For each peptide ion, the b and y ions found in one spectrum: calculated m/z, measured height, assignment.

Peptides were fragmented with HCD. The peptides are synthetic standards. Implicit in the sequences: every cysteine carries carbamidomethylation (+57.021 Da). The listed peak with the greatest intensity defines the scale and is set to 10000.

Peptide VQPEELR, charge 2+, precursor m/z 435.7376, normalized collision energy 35
m=175.119 h=1009 y1
m=228.134 h=1335 b2
m=288.203 h=1893 y2
m=322.174 h=1340 y5 2+
m=417.246 h=1079 y3
m=546.288 h=1068 y4
m=643.341 h=10000 y5
m=771.400 h=62 y6

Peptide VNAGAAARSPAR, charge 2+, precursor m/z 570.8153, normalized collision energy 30
m=175.119 h=10000 y1
m=214.119 h=4949 b2
m=285.156 h=1686 b3
m=343.209 h=919 y3
m=430.241 h=2476 y4
m=464.260 h=2471 y10 2+
m=521.281 h=2568 y11 2+
m=711.390 h=6553 b8
m=798.422 h=598 b9
m=966.512 h=7900 b11

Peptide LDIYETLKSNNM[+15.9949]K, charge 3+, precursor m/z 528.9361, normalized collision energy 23
m=147.113 h=137 y1
m=229.118 h=3523 b2
m=294.148 h=42 y2
m=342.202 h=510 b3
m=369.184 h=95 y6 2+
m=408.191 h=33 y3
m=425.726 h=89 y7 2+
m=476.250 h=458 y8 2+
m=505.266 h=60 b4
m=522.234 h=28 y4
m=540.771 h=1349 y9 2+
m=609.266 h=305 y5
m=622.303 h=5581 y10 2+
m=634.308 h=38 b5
m=678.845 h=10000 y11 2+
m=735.356 h=42 b6
m=736.359 h=7217 y12 2+
m=737.361 h=1232 y6
m=850.445 h=49 y7
m=951.493 h=66 y8
m=1080.535 h=50 y9

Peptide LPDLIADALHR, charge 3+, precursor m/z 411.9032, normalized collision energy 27
m=156.593 h=620 y2 2+
m=175.119 h=1740 y1
m=211.144 h=736 b2
m=213.135 h=930 y3 2+
m=248.653 h=2363 y4 2+
m=306.167 h=949 y5 2+
m=312.178 h=4482 y2
m=326.171 h=6440 b3
m=341.685 h=1427 y6 2+
m=398.227 h=2322 y7 2+
m=425.262 h=2794 y3
m=439.255 h=2774 b4
m=454.769 h=1793 y8 2+
m=496.299 h=3639 y4
m=512.283 h=2650 y9 2+
m=552.339 h=590 b5
m=560.809 h=5697 y10 2+
m=611.326 h=4491 y5
m=623.376 h=171 b6
m=682.363 h=10000 y6
m=738.403 h=636 b7
m=795.447 h=3550 y7
m=809.440 h=229 b8
m=908.531 h=1283 y8
m=1023.558 h=943 y9

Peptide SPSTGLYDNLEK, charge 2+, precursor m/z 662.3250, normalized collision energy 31
m=147.113 h=2219 y1
m=185.092 h=9502 b2
m=272.124 h=2238 b3
m=276.155 h=2015 y2
m=373.172 h=778 b4
m=389.239 h=1119 y3
m=391.190 h=156 y6 2+
m=430.193 h=890 b5
m=447.732 h=107 y7 2+
m=476.243 h=57 y8 2+
m=503.282 h=3518 y4
m=526.767 h=230 y9 2+
m=543.277 h=915 b6
m=570.283 h=138 y10 2+
m=618.309 h=3054 y5
m=618.809 h=5693 y11 2+
m=706.341 h=267 b7
m=781.373 h=7710 y6
m=821.368 h=410 b8
m=894.457 h=3079 y7
m=935.411 h=500 b9
m=951.478 h=10000 y8
m=1048.495 h=275 b10
m=1052.526 h=6265 y9
m=1139.558 h=8569 y10
m=1177.537 h=132 b11
m=1236.611 h=190 y11

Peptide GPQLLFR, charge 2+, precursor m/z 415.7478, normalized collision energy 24
m=155.081 h=3259 b2
m=175.119 h=1573 y1
m=283.140 h=2373 b3
m=322.187 h=2476 y2
m=387.237 h=3857 y6 2+
m=396.224 h=1377 b4
m=435.271 h=5391 y3
m=548.355 h=10000 y4
m=676.414 h=6211 y5